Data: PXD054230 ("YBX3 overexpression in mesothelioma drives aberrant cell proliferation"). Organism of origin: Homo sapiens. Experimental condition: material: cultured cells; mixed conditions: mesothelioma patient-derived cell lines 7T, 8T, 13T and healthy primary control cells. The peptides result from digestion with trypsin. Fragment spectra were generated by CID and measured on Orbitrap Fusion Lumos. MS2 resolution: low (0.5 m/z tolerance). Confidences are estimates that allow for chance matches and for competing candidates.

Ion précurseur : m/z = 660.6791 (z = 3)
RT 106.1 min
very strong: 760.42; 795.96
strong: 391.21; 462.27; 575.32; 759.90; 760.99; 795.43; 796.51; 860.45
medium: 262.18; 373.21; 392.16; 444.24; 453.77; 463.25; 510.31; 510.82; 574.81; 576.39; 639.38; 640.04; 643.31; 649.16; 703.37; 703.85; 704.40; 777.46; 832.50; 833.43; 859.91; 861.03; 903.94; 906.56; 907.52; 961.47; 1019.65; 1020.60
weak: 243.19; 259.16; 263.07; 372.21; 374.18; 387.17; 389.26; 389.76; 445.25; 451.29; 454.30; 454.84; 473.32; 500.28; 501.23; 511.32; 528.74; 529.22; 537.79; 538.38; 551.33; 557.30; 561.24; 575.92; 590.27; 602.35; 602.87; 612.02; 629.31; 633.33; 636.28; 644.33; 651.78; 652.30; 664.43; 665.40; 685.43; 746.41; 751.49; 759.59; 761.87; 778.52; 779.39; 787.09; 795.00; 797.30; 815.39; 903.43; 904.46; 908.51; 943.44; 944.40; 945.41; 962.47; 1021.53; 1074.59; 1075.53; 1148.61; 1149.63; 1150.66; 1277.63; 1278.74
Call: [TMTpro]-DMLLELEEQLAESR (confident)
Chemical formula: C78[13C]7H143N19[15N]2O30S; Theoretical neutral mass: 1979.0206 Da; Intensity explained: 41%; Bond coverage: 11 of 13; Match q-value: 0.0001; From protein: Leucine-rich repeat flightless-interacting protein 1 (LRRFIP1, Q32MZ4); Taxon: Homo sapiens
Annotated peaks:
- 391.21: y3
- 759.90: b10²⁺
- 795.43: b11²⁺
- 462.27: y4
- 575.32: y5
- 262.18: y2
- 906.56: b5
- 392.16: y3 13C
- 703.37: y6
- 703.85: b9²⁺
- 859.91: b12²⁺
- 373.21: y3-H2O
- 463.25: y4 13C
- 444.24: y4-H2O
- 510.31: b6²⁺
- 903.94: b13²⁺
- 639.38: b8²⁺
- 574.81: b7²⁺
- 777.46: b4
- 832.50: y7
- 1019.65: b6
- 961.47: y8
- 778.52: b4 13C
- 1148.61: b7
- 664.43: b3
- 943.44: y8-H2O
- 557.30: y5-H2O
- 537.79: y9²⁺
- 665.40: b3 13C
- 1074.59: y9
- 1075.53: y9 13C